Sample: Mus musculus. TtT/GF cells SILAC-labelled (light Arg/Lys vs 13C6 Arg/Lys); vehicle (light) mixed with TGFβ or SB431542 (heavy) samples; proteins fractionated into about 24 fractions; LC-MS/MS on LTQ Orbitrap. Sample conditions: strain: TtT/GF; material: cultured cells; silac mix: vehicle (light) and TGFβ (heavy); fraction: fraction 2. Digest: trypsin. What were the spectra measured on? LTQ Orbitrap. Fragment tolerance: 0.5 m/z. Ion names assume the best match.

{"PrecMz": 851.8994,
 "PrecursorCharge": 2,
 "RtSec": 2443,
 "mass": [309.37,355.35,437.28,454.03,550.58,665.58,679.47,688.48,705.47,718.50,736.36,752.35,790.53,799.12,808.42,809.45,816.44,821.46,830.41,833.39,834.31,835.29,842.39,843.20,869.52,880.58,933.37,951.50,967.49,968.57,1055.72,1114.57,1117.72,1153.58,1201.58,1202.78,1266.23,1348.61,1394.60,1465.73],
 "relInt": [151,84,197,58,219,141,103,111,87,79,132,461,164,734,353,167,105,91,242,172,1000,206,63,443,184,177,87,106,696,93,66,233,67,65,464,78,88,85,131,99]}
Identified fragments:
309.37 → y3+ +AGR[+6.0201]
437.28 → y4+ +Q
550.58 → y5+ +L
665.58 → y6+ +D
752.35 → y7+ +S
880.58 → y8+ +Q
967.49 → y9+ +S
1114.57 → y10+ +F
1201.58 → y11+ +S
736.36 → b7+
951.50 → b9+ +SQ
1153.58 → b11+ +SD
1394.60 → b13+ +LQ
1465.73 → b14+ +A
355.35 → b4-H2O+
718.50 → b7-H2O+
933.37 → b9-H2O+
843.20 → precursor-H2O++
968.57 → y9+ M+1
Putative peptide: LSDGESFSQSDLQAGR[+6.0201]
Conf.: near certain, 99%
Mods: a heavy SILAC label on R16
Molecular formula: C63[13C]6H109N21O29
Precursor error: -3.5 ppm
Share of listed intensity explained: 49%
Bonds covered: 10 of 15
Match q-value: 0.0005
Species: Mus musculus
Neutral mass: 1701.784 Da
Residues whose order the peaks leave open: L1-E5, G15-R16